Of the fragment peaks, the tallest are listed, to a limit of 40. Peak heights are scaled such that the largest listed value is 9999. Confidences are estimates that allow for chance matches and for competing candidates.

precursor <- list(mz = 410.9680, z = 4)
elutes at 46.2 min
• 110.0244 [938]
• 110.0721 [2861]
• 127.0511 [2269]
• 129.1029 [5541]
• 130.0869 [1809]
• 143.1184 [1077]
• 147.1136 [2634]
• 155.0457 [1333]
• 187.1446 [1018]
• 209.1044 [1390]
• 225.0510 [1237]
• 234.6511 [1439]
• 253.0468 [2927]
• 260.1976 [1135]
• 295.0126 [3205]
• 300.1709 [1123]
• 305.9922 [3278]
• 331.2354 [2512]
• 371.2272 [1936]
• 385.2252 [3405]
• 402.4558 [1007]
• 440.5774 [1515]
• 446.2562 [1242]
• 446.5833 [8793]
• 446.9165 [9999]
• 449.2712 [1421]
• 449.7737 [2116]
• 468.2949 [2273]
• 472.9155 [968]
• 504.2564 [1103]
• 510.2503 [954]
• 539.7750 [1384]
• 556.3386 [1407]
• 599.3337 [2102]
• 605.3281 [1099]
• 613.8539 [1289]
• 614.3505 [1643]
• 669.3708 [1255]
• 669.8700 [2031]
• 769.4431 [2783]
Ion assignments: 110.07 imm(H), 129.10 y1-H2O, 130.09 y1-NH3, 147.11 y1, 155.05 b2-NH3, 234.65 y4^2, 260.20 y2, 300.17 y5^2, 331.24 y3, 371.23 y10^3, 385.23 y7^2, 449.27 y8^2, 468.29 y4, 556.34 y10^2, 599.33 y5, 613.85 y11^2, 614.35 y11^2 M+1, 669.37 y12-NH3^2, 669.87 y12-NH3^2 M+1, 769.44 y7
Peptide: NGDQDTLKGLMHALK
Match probability: 0.99
Modified residues: none
Chemical formula: C69H117N21O23S
Calculated monoisotopic mass: 1639.8352 Da
Matched intensity: 47%
Backbone bonds with an ion: 9 of 14
Protein match: Tumor necrosis factor receptor superfamily member 11B (TNFRSF11B, O00300)
Taxon: Homo sapiens
Measured neutral mass: 1639.843 Da
Order taken from the database: N1-Q4, T6-L7, G9-L10

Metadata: This one is from Homo sapiens. Digestion was done with trypsin. The fragments were produced by HCD.